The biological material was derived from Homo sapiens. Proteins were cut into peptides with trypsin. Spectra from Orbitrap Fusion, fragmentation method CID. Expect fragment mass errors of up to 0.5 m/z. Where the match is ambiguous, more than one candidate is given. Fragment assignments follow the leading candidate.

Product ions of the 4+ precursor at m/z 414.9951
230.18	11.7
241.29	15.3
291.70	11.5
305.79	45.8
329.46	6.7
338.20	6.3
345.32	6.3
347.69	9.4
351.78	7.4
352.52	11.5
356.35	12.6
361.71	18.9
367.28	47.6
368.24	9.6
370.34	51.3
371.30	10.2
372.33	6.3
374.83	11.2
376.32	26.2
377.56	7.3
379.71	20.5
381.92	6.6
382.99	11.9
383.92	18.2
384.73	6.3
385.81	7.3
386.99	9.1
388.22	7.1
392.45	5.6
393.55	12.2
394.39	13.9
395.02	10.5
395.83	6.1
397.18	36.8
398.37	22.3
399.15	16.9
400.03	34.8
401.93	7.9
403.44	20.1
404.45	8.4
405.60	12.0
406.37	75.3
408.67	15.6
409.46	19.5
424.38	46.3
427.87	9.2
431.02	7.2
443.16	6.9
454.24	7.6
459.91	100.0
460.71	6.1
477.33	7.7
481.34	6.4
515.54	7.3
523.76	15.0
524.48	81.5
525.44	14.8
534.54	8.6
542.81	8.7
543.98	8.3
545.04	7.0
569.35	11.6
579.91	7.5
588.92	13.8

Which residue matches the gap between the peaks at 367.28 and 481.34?
It works out to 114.06, which fits asparagine (N) (residue mass 114.04).

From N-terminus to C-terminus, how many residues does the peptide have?
It contains 8 residues.

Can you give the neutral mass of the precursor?
From (m/z − 1.00728) × 4 we get 1655.951 Da.

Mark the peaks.
241.29 b2(2+) | 305.79 b3(2+) | 367.28 b1 | 368.24 b1 13C | 370.34 b4(2+) | 376.32 y1 | 424.38 y3(2+) | 459.91 y4(2+) | 481.34 b2 | 524.48 y5(2+) | 588.92 y6(2+)

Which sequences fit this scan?
[+229.1629]-HNEEANK[+229.1629]K[+229.1629]
Estimated confidence: probable
Other contenders: none close

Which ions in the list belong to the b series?
b1, b2, b3 and b4.

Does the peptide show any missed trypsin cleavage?
The peptide has 1, after K7.

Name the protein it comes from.
Chromosome alignment-maintaining phosphoprotein 1 (CHAMP1, Q96JM3), residues 791 to 798.